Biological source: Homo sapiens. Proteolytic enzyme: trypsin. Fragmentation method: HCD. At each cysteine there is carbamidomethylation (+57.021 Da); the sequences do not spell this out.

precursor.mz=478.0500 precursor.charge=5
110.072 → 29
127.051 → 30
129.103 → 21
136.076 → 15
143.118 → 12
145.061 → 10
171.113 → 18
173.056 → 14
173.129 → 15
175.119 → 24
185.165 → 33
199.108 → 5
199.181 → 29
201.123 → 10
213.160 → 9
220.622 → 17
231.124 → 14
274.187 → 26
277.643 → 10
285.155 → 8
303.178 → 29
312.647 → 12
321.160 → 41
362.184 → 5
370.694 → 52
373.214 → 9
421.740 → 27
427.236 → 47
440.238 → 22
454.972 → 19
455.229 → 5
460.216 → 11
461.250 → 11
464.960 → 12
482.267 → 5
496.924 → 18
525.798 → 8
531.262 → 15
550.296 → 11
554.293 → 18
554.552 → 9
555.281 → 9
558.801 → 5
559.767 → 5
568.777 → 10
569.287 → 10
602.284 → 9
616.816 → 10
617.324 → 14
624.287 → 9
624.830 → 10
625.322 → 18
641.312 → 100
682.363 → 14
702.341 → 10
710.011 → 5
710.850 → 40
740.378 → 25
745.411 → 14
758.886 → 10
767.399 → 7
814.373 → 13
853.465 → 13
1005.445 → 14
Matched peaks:
175.119 → y1
303.178 → y3
440.238 → y4
220.622 → y4++
277.643 → y5++
641.312 → y6
321.160 → y6++
740.378 → y7
370.694 → y7++
853.465 → y8
427.236 → y8++
482.267 → y14+++
173.056 → b2
814.373 → b8
568.777 → b11++
625.322 → b12++
455.229 → b13+++
710.850 → b14++
767.399 → b15++
624.287 → y6-NH3
312.647 → y6-NH3++
362.184 → y7-NH3++
531.262 → b10-H2O++
559.767 → b11-H2O++
702.341 → b14-NH3++
758.886 → b15-NH3++
145.061 → a2
143.118 → internal AV-CO
171.113 → internal AV
185.165 → internal LV-CO
213.160 → internal LV
285.155 → internal GLN
110.072 → Imm-H
What it could be:
1. GDDAREAVKHGLNGILVSNHGAR | 0.90
Elemental formula: C99H164N36O33
Theoretical neutral mass: 2385.2262 Da
Precursor mass error: -5.2 ppm
Explained intensity: 61%
Bond coverage: 14 of 22
Precursor neutral mass: 2385.214 Da
Order not shown by the fragments: G1-D2, D3-V8, H10-G11, G21-A22